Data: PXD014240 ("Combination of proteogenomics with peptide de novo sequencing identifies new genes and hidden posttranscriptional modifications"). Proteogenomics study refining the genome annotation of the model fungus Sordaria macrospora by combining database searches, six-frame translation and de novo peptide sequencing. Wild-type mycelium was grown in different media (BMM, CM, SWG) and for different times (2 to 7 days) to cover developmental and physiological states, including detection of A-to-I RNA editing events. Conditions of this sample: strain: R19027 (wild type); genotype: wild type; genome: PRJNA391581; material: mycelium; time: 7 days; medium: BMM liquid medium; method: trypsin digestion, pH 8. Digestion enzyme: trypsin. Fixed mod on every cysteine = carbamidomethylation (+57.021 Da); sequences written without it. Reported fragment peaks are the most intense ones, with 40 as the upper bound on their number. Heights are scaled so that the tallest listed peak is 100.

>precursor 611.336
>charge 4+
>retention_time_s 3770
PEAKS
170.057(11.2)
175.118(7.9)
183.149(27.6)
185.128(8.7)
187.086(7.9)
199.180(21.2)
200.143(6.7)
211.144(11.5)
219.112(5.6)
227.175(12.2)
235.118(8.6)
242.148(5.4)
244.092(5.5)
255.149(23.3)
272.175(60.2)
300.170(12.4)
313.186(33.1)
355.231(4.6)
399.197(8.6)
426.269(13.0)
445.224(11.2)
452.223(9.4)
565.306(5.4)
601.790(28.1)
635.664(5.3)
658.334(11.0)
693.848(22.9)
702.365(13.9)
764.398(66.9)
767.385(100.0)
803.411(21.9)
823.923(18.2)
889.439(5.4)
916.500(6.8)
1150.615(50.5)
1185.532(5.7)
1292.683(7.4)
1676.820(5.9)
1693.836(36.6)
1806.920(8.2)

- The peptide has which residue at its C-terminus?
  R, that is, arginine.

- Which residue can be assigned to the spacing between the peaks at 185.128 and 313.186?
  Gap: 128.058 | Match: glutamine (Q) | Residue mass: 128.059

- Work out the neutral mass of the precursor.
  It is 2441.315 Da, since (m/z − 1.00728) × 4 gives that value.

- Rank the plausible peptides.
  LAQLLPLSADQAAPHLTHIGYGR
Certainty: firm

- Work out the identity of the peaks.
  175.118 -> y1 | 452.223 -> y4 | 565.306 -> y5 | 702.365 -> y6 | 803.411 -> y7 | 916.500 -> y8 | 1150.615 -> y10 | 1292.683 -> y12 | 1693.836 -> y16 | 1806.920 -> y17 | 185.128 -> b2 | 313.186 -> b3 | 426.269 -> b4 | 1676.820 -> y16-NH3 | 355.231 -> internal QLL

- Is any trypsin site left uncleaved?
  No missed cleavages.

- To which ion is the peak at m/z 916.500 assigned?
  That peak, m/z 916.500, is y8: the last 8 residues (LTHIGYGR), charge 1+.

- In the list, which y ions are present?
  y1, y4, y5, y6, y7, y8, y10, y12, y16 and y17.